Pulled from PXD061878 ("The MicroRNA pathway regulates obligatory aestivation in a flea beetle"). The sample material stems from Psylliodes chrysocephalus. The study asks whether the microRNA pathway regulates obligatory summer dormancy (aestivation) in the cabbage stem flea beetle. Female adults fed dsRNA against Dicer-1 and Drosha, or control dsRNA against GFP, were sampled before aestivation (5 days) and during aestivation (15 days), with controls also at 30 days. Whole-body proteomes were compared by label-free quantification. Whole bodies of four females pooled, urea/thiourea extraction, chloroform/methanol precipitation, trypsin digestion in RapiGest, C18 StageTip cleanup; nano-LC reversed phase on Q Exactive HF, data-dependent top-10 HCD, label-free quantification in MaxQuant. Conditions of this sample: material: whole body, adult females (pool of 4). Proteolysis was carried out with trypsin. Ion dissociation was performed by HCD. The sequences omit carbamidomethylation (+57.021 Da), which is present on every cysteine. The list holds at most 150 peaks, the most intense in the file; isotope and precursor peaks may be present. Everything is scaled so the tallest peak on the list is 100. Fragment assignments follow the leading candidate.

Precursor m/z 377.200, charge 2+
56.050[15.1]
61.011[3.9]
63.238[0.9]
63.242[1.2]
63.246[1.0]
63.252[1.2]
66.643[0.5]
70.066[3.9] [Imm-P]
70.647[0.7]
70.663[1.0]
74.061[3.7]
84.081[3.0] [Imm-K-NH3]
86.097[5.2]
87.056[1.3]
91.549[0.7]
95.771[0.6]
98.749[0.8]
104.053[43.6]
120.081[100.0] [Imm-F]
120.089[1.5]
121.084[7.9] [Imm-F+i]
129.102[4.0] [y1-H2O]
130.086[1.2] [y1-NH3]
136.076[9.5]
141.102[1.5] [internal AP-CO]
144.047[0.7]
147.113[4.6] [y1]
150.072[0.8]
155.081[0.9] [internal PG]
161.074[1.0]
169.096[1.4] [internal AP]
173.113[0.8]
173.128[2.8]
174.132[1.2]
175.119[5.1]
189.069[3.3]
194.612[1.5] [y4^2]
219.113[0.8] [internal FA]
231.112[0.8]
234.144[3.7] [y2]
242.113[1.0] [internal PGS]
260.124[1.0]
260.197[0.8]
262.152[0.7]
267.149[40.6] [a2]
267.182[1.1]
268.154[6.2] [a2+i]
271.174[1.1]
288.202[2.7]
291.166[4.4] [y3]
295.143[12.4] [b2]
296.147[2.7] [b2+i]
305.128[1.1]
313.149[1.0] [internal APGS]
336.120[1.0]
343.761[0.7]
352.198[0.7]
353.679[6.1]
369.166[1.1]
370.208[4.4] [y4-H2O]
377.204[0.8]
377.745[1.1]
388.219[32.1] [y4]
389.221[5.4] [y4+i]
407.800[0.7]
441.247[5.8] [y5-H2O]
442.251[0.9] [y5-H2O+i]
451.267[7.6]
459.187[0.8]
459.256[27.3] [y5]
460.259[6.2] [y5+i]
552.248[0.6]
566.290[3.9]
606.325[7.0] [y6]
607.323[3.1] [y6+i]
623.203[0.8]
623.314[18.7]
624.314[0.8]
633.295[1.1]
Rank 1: FFAPGSK (prob. 99%)
Source protein: Protein disulfide-isomerase A6 homolog (PSYICH_LOCUS4479, A0A9P0CPK9); Order taken from the database: none